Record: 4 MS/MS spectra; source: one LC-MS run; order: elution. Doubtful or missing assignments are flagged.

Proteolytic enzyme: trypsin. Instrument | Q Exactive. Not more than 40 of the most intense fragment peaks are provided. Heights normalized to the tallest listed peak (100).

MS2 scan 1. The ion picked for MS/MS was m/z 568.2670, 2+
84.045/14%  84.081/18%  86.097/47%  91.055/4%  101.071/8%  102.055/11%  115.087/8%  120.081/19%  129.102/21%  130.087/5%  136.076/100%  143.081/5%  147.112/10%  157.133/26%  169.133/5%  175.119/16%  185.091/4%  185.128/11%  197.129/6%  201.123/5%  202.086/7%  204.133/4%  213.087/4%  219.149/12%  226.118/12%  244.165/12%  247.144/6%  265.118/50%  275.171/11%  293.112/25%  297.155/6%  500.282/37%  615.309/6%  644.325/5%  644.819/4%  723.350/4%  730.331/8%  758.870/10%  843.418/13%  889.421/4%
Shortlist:
#1 YELDDPQAGK - 0.99
Ions assigned: immonium E-H2O = 84.045, immonium K-NH3 = 84.081, immonium L/I = 86.097, immonium Q = 101.071, immonium E = 102.055, y_1-H2O = 129.102, y_1-NH3 = 130.087, immonium Y = 136.076, y_1 = 147.112, int DP-CO = 185.091, y_2 = 204.133, int DP = 213.087, int PQ = 226.118, a_2 = 265.118, y_3 = 275.171, b_2 = 293.112, int PQA = 297.155, y_5 = 500.282, y_6 = 615.309, y_7 = 730.331, y_8 = 843.418

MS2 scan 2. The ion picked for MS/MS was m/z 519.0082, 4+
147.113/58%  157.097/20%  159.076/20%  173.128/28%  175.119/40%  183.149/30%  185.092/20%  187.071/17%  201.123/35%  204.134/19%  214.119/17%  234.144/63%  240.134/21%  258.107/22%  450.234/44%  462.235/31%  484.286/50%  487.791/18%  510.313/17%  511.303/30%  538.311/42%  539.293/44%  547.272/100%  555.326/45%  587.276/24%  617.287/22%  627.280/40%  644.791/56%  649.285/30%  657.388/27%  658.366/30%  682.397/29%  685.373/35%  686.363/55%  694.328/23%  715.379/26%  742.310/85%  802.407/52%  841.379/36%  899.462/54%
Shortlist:
#1 NGRPIFVDSNRPGDPSESK picked at isotope +1 - 0.55
#2 N[+0.9840]GRPIFVDSNRPGDPSESK - 0.35
Ions assigned (top candidate): y_1 = 147.113, y_2 = 234.144, b_8++ = 450.234, a_5 = 510.313, b_5 = 538.311, y_5 = 547.272, y_11++ = 587.276, y_12++ = 644.791, b_6 = 685.373, y_13++ = 694.328, b_8 = 899.462

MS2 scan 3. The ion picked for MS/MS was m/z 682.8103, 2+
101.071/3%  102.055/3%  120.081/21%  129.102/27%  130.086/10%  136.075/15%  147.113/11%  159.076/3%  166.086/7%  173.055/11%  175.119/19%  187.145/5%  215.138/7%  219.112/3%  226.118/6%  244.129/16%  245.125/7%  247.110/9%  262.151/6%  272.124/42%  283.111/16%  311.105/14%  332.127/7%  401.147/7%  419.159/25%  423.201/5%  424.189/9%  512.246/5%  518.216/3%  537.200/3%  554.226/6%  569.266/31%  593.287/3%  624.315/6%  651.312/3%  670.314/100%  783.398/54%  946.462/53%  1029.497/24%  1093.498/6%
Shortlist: none found

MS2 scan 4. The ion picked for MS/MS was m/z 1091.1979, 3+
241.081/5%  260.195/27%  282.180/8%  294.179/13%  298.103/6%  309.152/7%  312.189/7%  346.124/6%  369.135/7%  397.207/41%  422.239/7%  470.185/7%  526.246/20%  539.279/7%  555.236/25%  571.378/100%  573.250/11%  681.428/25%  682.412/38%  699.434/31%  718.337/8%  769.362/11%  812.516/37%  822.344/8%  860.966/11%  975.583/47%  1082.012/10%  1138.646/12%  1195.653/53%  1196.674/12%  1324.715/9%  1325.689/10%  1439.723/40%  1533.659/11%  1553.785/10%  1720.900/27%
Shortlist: no reliable match